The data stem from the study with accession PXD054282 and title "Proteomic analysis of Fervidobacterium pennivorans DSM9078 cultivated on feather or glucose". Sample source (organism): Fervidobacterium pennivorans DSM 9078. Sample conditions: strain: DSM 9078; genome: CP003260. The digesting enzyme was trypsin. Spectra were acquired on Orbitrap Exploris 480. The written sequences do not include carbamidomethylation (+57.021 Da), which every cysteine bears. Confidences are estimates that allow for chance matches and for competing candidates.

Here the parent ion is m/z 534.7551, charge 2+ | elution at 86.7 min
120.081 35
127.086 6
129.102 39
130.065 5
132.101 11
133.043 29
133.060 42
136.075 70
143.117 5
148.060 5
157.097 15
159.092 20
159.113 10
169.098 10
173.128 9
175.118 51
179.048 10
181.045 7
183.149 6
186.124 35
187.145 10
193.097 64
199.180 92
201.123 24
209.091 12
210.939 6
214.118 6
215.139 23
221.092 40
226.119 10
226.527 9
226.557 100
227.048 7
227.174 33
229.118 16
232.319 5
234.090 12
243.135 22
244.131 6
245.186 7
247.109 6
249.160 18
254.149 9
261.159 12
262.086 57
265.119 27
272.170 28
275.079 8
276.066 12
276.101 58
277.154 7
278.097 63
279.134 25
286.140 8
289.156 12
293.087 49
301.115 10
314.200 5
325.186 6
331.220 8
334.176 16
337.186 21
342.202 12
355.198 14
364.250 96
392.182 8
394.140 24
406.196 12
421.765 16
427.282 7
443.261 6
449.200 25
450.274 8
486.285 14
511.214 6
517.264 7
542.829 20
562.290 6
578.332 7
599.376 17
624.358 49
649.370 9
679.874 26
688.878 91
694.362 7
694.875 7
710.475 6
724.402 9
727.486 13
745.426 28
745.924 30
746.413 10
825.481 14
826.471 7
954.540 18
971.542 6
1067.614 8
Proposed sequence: GYLDIITCN
ID confidence: 90%
Modifications: only the fixed ones | Chemical formula: C46H73N11O16S | Error: -0.1 ppm | Cleavages seen: 7 of 8 | Measured neutral mass: 1067.496 Da | Termini: one end was not made by the enzyme | Order taken from the database: G1-Y2
Labelled peaks:
* 133.04 = Imm-C(cam)
* 133.06 = y1
* 136.08 = Imm-Y
* 193.10 = a2
* 221.09 = b2
* 275.08 = y2-H2O
* 276.07 = y2-NH3
* 293.09 = y2
* 334.18 = b3
* 394.14 = y3
* 449.20 = b4
* 562.29 = b5